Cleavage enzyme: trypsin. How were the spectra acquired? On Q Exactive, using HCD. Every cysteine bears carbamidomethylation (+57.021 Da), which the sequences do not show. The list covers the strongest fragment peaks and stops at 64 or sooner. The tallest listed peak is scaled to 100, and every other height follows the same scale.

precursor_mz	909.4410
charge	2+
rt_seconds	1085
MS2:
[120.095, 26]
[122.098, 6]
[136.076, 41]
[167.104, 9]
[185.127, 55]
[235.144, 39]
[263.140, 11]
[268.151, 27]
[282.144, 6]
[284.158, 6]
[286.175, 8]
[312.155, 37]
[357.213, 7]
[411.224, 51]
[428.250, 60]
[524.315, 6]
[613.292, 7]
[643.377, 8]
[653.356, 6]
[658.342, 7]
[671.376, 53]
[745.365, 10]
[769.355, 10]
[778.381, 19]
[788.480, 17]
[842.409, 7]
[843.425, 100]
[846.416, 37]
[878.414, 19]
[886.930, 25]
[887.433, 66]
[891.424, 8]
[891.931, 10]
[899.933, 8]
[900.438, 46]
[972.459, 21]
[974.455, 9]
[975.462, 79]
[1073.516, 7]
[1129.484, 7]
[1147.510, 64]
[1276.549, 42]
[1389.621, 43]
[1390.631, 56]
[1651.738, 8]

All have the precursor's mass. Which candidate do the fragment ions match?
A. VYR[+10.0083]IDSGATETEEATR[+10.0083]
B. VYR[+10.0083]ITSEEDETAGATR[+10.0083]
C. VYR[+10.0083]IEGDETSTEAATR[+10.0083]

Pick C, VYR[+10.0083]IEGDETSTEAATR[+10.0083]. How many b and y ions does each candidate match? 7 for A, 8 for B and 18 for C.

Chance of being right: 99%
Annotation:
- 136.076: immonium Y
- 185.127: y1
- 235.144: a2
- 263.140: b2
- 286.175: y2
- 357.213: y3
- 411.224: y4-NH3
- 428.250: y4
- 524.315: b4-H2O
- 643.377: a5
- 653.356: b5-H2O
- 658.342: y6
- 671.376: b5
- 745.365: y7
- 778.381: y14++
- 843.425: b7
- 846.416: y8
- 900.438: precursor-H2O++
- 972.459: b8
- 975.462: y9
- 1073.516: b9
- 1147.510: y11
- 1276.549: y12
- 1389.621: y13
- 1390.631: b12